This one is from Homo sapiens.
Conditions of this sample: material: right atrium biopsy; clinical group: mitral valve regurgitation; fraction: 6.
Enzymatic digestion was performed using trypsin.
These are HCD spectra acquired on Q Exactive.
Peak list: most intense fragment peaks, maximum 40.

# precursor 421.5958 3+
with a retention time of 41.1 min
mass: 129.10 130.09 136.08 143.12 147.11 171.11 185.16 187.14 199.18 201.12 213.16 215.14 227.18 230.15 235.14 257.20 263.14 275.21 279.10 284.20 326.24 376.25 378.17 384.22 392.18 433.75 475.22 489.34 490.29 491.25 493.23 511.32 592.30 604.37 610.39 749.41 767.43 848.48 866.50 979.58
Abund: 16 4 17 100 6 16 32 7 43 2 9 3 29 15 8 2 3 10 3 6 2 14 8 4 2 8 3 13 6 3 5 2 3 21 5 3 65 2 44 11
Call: GIILVYDITKK [99%]
Mods: none | Molecular formula: C60H103N13O16 | Calculated monoisotopic mass: 1261.7646 Da | Precursor error: +0.8 ppm | Bond coverage: 9 of 10 | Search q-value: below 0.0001 | Protein: Ras-related protein Rab-12 (RAB12, Q6IQ22) | Protein positions: 117-127 | Taxon: Homo sapiens | Residues whose order the peaks leave open: G1-I2
Explained peaks: y1-H2O = 129.10 | y1-NH3 = 130.09 | Y immonium = 136.08 | a2 = 143.12 | y1 = 147.11 | b2 = 171.11 | internal LV-CO = 185.16 | internal IT-CO = 187.14 | internal II-CO = 199.18 | internal LV = 213.16 | internal IT = 215.14 | internal II = 227.18 | internal TK = 230.15 | internal VY-CO = 235.14 | y2-H2O = 257.20 | internal VY = 263.14 | y2 = 275.21 | internal YD = 279.10 | b3 = 284.20 | internal ILV = 326.24 | y3 = 376.25 | internal VYD = 378.17 | y6²⁺ = 384.22 | internal YDI = 392.18 | y7²⁺ = 433.75 | y4 = 489.34 | y8²⁺ = 490.29 | internal LVYD = 491.25 | internal YDIT = 493.23 | y5 = 604.37 | y6-H2O = 749.41 | y6 = 767.43 | y7-H2O = 848.48 | y7 = 866.50 | y8 = 979.58